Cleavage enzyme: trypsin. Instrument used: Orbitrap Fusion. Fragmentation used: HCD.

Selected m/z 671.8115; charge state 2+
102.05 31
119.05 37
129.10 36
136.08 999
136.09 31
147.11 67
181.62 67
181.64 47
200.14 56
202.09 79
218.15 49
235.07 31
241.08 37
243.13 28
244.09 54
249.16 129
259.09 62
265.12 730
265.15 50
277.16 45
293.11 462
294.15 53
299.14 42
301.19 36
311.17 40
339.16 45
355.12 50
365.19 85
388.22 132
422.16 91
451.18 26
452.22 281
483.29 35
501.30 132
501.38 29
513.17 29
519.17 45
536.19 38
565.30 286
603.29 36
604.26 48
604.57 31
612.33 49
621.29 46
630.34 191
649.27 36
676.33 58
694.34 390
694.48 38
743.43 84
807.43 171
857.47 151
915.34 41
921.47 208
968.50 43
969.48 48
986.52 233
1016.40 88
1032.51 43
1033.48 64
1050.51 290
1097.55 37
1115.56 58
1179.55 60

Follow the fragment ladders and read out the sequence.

The 2+ precursor at m/z 671.8115 corresponds to a neutral mass of 1341.608 Da.

y series (read from the C-terminus; start 19.018, water plus a proton):
y1 147.11: +128.09 = K
y2 218.15: +71.04 = A
y3 365.19: +147.04 = M(+15.99)
y4 452.22: +87.03 = S
y5 565.30: +113.08 = L/I
y6 694.34: +129.04 = E
y7 807.43: +113.09 = L/I
y8 921.47: +114.04 = N
y9 1050.51: +129.04 = E
y10 1179.55: +129.04 = E
Subtract the last y ion from the whole peptide (MH+): 163.07 = Y

b series, read from the N-terminus, beginning at a proton (1.007):
b2 293.11: +292.10 = a gap (could be E + Y, in either order)
b3 422.16: +129.05 = E

The peptide in the match is YEENLELSM(ox)AK, at 1341.612 Da by calculation. The ladders do not distinguish L from I.

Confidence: 0.99
Fragment matches: imm. Y = 136.08; a2 = 265.12; b2 = 293.11; y6 = 694.34; y9 = 1050.51; y5 = 565.30; y4 = 452.22; y9-CH4SO = 986.52; y8 = 921.47; y6-CH4SO = 630.34; y7 = 807.43; y8-CH4SO = 857.47; y4-CH4SO = 388.22; y5-CH4SO = 501.30; b3 = 422.16; y3 = 365.19; y7-CH4SO = 743.43; y1 = 147.11; y9-NH3 = 1033.48; internal-EE = 259.09; y10 = 1179.55; y6-H2O = 676.33; y10-CH4SO = 1115.56; y2-H2O = 200.14; internal-EN = 244.09; y2 = 218.15; b4-NH3 = 519.17; y6-NH3++ = 339.16; internal-EE-H2O = 241.08; y3-CH4SO = 301.19; y1-H2O = 129.10; imm. E = 102.05; internal-SM(ox) = 235.07; internal-LE = 243.13